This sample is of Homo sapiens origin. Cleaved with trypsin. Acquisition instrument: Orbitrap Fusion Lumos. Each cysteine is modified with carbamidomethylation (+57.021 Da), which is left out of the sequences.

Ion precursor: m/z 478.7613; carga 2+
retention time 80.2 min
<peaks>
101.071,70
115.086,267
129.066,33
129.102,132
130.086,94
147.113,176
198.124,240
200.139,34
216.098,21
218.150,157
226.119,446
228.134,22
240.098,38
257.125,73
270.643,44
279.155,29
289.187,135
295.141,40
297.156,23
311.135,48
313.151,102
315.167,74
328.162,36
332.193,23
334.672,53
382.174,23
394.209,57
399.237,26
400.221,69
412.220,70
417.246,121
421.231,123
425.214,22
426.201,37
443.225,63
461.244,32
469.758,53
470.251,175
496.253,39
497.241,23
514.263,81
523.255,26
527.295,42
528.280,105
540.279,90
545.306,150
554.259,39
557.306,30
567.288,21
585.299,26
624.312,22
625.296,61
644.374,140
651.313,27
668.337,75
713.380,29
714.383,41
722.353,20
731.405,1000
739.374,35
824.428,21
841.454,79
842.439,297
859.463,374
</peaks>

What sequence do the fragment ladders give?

The precursor is at m/z 478.7613, its charge is 2+, and its neutral mass is 955.508 Da.

y series, C-terminal end first, starting from the mass of water plus a proton (19.018):
y1 147.113: +128.095 = K
y2 218.150: +71.037 = A
y3 289.187: +71.037 = A
y4 417.246: +128.059 = Q
y5 545.306: +128.060 = Q
y6 644.374: +99.068 = V
y7 731.405: +87.031 = S
y8 859.463: +128.058 = Q
Subtract the last y ion from the whole peptide (MH+): 97.05 = P

The b ions, taken from the N-terminus, build up from a proton (1.007):
b2 226.119: +225.112 = a gap (could be P + Q, in either order)
b3 313.151: +87.032 = S
b4 412.220: +99.069 = V
b5 540.279: +128.059 = Q
b6 668.337: +128.058 = Q
b7 739.374: +71.037 = A
Delta (MH+ - H2O - last b): 199.13 = a gap (could be A + K, in either order)

PQSVQQAAK matches; calculated mass 955.509 Da.

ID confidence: 99%
Fragment matches: 101.071: immonium Q | 129.102: y1-H2O | 130.086: y1-NH3 | 147.113: y1 | 198.124: a2 | 200.139: y2-H2O | 216.098: internal QS | 218.150: y2 | 226.119: b2 | 228.134: internal VQ | 257.125: internal QQ | 289.187: y3 | 295.141: b3-H2O | 297.156: internal QSV-H2O | 313.151: b3 | 315.167: internal QSV | 328.162: internal QQA | 394.209: b4-H2O | 399.237: y4-H2O | 400.221: y4-NH3 | 412.220: b4 | 417.246: y4 | 421.231: y8-H2O++ | 443.225: internal QSVQ | 469.758: precursor-H2O++ | 470.251: precursor-NH3++ | 523.255: b5-NH3 | 528.280: y5-NH3 | 540.279: b5 | 545.306: y5 | 644.374: y6 | 651.313: b6-NH3 | 668.337: b6 | 714.383: y7-NH3 | 722.353: b7-NH3 | 731.405: y7 | 739.374: b7 | 841.454: y8-H2O | 842.439: y8-NH3 | 859.463: y8